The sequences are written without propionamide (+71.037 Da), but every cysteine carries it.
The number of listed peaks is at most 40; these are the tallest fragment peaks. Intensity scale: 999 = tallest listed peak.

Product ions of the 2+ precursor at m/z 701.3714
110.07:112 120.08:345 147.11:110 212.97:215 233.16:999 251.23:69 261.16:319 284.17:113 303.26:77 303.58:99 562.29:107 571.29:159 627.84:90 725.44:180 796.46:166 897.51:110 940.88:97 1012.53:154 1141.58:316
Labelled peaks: 147.11 y1, 284.17 y2, 725.44 y6, 796.46 y7, 897.51 y8, 1012.53 y9, 1141.58 y10, 571.29 y10 2+, 627.84 y11 2+, 261.16 b2, 562.29 y10-H2O 2+, 233.16 a2, 110.07 imm. H, 120.08 imm. F
Rank 1: FIEDTAAEKLHK (0.99)
Modifications: none
Molecular formula: C63H100N16O20
Monoisotopic mass: 1400.7300 Da
Error: -1.2 ppm
Explained intensity: 85%
Cleavages seen: 8 of 11
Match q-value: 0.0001
Species: Bos taurus
Measured neutral mass: 1400.728 Da
Residues the ladder does not order: A7-L10

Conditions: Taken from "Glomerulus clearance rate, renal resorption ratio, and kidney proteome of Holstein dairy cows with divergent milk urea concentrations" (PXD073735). Derived from Bos taurus. The sample: strain: German Holstein; material: kidney cortex and medulla; medium: total mixed ration, 15% crude protein. The peptides result from digestion with trypsin. Spectra were acquired on Q Exactive HF.